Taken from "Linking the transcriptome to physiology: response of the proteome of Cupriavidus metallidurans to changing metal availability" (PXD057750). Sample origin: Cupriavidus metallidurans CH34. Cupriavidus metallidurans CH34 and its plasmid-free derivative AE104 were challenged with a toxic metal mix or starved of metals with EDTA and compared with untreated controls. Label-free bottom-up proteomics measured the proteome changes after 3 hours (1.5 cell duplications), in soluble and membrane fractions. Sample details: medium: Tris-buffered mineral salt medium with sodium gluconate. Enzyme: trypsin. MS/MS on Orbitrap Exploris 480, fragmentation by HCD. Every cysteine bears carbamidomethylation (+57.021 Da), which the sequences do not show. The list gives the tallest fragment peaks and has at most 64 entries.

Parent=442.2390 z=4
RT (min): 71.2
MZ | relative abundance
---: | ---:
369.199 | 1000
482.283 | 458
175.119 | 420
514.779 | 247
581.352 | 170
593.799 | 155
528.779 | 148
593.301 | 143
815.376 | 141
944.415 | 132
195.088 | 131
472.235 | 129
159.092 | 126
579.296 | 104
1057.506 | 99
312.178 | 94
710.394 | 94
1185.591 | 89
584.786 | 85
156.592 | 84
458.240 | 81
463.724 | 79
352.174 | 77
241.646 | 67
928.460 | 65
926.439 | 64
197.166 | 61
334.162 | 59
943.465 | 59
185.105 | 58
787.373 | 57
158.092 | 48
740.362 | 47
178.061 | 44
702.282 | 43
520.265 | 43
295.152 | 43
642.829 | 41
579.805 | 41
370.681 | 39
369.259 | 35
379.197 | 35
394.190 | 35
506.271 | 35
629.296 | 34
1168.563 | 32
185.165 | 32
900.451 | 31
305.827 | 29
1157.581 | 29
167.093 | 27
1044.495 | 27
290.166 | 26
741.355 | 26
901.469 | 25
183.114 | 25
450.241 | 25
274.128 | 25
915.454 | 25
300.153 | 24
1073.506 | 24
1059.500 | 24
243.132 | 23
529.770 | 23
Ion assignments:
175.119: y1 +R
312.178: y2 +H
156.592: y2++
369.199: y3 +G
185.105: y3++
482.283: y4 +I
241.646: y4++
581.352: y5 +V
710.394: y6 +E
379.197: b6++
943.465: b7 +W
472.235: b7++
528.779: b8++ +I
1185.591: b9 +E
593.301: b9++
642.829: b10++ +V
158.092: y1-NH3
295.152: y2-NH3
352.174: y3-NH3
740.362: b6-NH3
370.681: b6-NH3++
926.439: b7-NH3
463.724: b7-NH3++
520.265: b8-NH3++
1168.563: b9-NH3
584.786: b9-NH3++
167.093: GH-CO internal
195.088: GH internal
243.132: LE internal
159.092: W immonium
593.799: b9++ M+1
Proposed peptide: KLEDRDWIEVIGHR
Reliability: 0.99
Modifications: none
Formula: C78H124N24O23
Calculated mass: 1764.9271 Da
Share of listed intensity explained: 70%
Bonds covered: 8 of 13
From protein: Transcriptional regulator (ScpB/YpuH-like) (Rmet_2035, Q1LLR2)